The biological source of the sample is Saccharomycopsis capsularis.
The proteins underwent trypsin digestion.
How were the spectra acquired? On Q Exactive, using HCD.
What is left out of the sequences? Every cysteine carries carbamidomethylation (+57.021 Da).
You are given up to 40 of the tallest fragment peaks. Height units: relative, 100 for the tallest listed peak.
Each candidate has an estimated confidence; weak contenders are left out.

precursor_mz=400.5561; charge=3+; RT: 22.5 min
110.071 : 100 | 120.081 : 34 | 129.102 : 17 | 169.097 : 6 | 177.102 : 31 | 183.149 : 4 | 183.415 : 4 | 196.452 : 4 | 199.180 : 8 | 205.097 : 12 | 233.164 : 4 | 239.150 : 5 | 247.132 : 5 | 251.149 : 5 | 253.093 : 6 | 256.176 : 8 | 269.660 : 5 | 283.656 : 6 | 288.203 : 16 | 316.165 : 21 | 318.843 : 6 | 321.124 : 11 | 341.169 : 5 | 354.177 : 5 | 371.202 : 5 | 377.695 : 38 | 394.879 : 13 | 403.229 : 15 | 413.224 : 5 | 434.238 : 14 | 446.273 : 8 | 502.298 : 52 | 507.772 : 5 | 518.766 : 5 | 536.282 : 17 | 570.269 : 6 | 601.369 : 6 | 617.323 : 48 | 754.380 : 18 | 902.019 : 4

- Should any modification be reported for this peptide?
  No, none.

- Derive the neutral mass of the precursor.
  Result 1198.646 Da; calc: (m/z − 1.00728) × 3.

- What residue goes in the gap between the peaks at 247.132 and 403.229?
  The step is 156.097; arginine (R) has residue mass 156.101 and matches it.

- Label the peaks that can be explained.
  247.132 (y2) | 403.229 (y3) | 502.298 (y4) | 617.323 (y5) | 754.380 (y6) | 377.695 (y6^2) | 434.238 (y7^2) | 507.772 (y8^2) | 536.282 (y9^2) | 446.273 (b4) | 169.097 (b2-NH3) | 316.165 (b3-NH3) | 283.656 (b5-NH3^2) | 341.169 (b6-NH3^2) | 394.879 (precursor-NH3^3) | 177.102 (int(GF-CO)) | 205.097 (int(GF)) | 251.149 (int(LH)) | 253.093 (int(HD)) | 256.176 (int(VR)) | 371.202 (int(DVR)) | 110.071 (Imm-H) | 120.081 (Imm-F)

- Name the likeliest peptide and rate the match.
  {"KGFLHDVRVE": 0.99}